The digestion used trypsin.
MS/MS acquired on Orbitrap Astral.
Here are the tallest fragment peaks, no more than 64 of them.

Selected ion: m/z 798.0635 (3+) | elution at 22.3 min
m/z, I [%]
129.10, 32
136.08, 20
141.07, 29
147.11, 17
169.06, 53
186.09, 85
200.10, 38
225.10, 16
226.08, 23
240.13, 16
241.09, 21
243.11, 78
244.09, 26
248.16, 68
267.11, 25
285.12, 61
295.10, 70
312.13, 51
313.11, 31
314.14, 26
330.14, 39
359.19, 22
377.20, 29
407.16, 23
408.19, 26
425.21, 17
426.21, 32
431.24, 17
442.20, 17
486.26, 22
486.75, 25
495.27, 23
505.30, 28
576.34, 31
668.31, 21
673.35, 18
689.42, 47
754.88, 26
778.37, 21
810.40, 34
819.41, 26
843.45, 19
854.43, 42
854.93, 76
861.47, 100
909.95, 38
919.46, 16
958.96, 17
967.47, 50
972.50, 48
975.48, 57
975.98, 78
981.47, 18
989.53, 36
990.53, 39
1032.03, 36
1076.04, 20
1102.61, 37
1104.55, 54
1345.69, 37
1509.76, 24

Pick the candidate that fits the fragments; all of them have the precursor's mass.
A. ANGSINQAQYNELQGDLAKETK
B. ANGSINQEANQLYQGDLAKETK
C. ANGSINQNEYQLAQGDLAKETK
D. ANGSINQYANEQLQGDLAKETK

A
b and y ions that find a matching peak: 20 for A, 16 for B, 16 for C and 17 for D.

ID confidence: near certain
Peak identities:
mz,ion
129.10,y1-H2O
136.08,imm. Y
147.11,y1
169.06,b2-NH3
186.09,b2
200.10,internal QA
225.10,b3-H2O
226.08,b3-NH3
243.11,b3
244.09,internal NE
248.16,y2
312.13,b4-H2O
313.11,b4-NH3
314.14,internal NQA
330.14,b4
359.19,y3-H2O
377.20,y3
407.16,internal YNE
425.21,b5-H2O
431.24,y8++
442.20,internal NQAQ
486.26,y9-H2O++
486.75,y9-NH3++
495.27,y9++
505.30,y4
576.34,y5
668.31,b7-NH3
673.35,y12++
689.42,y6
754.88,y13++
810.40,y14-NH3++
843.45,y8-H2O
854.43,y15++
854.93,y15++ isotope
861.47,y8
909.95,y16-NH3++
972.50,y9-NH3
975.48,y17++
975.98,y17++ isotope
989.53,y9
990.53,y9 isotope
1032.03,y18++
1102.61,y10
1345.69,y12